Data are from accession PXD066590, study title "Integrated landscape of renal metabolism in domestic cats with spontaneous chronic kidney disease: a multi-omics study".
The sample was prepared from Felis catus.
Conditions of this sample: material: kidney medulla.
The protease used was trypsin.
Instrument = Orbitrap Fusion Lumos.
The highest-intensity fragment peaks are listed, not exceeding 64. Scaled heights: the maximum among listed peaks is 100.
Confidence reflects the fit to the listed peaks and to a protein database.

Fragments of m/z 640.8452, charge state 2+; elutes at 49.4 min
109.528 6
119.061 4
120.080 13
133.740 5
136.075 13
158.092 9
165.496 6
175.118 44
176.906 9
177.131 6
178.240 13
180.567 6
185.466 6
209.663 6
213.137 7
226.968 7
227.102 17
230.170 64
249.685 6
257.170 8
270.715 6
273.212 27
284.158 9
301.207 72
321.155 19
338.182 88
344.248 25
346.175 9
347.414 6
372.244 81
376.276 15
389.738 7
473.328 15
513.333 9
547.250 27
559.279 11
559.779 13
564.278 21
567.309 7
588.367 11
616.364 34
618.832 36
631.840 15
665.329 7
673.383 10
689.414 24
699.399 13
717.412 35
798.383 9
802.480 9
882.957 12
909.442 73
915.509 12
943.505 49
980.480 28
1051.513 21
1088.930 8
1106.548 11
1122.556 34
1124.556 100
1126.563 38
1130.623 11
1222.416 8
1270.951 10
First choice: (tmt)-AAPFTPEYR (confident, 99%)
Modifications: a TMT 6/10/11-plex tag on the N-terminus
Molecular formula: C57[13C]4H90N13[15N]O16
Matched intensity: 62%
From protein: inorganic diphosphatase (PPA1, A0ABI7YW96)
Order taken from the database: P3-F4, P6-E7
What each peak is:
y(1): 175.118
y(2): 338.182
y(4): 564.278
y(5): 665.329
y(7): 909.442
y(8): 980.480
b(1): 301.207
b(2): 372.244
b(4): 616.364
b(5): 717.412
b(7): 943.505
y(1)-NH3: 158.092
y(2)-NH3: 321.155
y(4)-NH3: 547.250
b(5)-H2O: 699.399
a(1): 273.212
a(2): 344.248
a(4): 588.367
a(5): 689.414
a(7): 915.509
parent-H2O++: 631.840
internal PE: 227.102
internal PFT: 346.175
immonium F: 120.080
immonium Y: 136.075
whole tag: 230.170